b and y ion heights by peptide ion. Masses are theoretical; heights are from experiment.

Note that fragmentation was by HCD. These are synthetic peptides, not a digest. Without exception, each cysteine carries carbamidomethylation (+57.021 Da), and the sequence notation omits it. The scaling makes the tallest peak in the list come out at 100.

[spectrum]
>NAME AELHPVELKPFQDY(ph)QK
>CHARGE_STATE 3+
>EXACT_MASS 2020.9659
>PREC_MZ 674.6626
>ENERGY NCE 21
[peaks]
147.113 / 2 y1
201.087 / 4 b2
314.171 / 1 b3
451.230 / 34 b4
503.208 / 33 y7++
509.290 / 4 b9++
518.201 / 6 y3
557.816 / 1 b10++
567.255 / 2 y8++
623.797 / 14 y9++
631.351 / 2 b11++
633.228 / 1 y4
737.853 / 2 y11++
752.893 / 12 b13++
776.394 / 8 b7
786.379 / 100 y12++
854.908 / 18 y13++
874.408 / 1 b14++
889.478 / 11 b8
911.450 / 8 y14++
938.438 / 4 b15++
1005.408 / 17 y7
1017.573 / 9 b9

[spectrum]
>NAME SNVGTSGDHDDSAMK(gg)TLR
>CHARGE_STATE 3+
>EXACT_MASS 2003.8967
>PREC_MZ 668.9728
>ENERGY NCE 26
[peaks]
175.119 / 1 y1
202.082 / 42 b2
301.151 / 9 b3
358.172 / 2 b4
381.718 / 2 y5++
389.251 / 2 y3
459.220 / 2 b5
460.753 / 1 y7++
603.273 / 2 b7
631.389 / 3 y4
644.309 / 5 y10++
701.823 / 1 y11++
730.333 / 7 y12++
762.429 / 3 y5
773.849 / 24 y13++
824.373 / 20 y14++
833.466 / 1 y6
852.884 / 100 y15++
902.418 / 42 y16++
920.498 / 2 y7
1035.525 / 1 y8
1150.552 / 2 y9

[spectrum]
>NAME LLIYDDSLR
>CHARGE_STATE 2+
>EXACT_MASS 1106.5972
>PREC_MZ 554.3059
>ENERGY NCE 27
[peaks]
175.119 / 2 y1
227.175 / 62 b2
340.259 / 9 b3
375.235 / 4 y3
384.680 / 1 y6++
441.222 / 11 y7++
490.262 / 8 y4
605.289 / 26 y5
768.352 / 86 y6
881.436 / 100 y7
994.520 / 10 y8

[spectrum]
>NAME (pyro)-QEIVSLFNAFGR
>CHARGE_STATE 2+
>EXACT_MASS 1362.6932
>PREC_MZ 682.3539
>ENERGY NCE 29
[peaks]
175.119 / 9 y1
232.140 / 12 y2
241.082 / 3 b2
354.166 / 49 b3
379.209 / 22 y3
450.246 / 20 y4
453.234 / 27 b4
505.775 / 4 y9++
540.266 / 13 b5
564.289 / 31 y5
711.357 / 73 y6
824.441 / 28 y7
911.473 / 100 y8
985.499 / 7 b9
1010.542 / 15 y9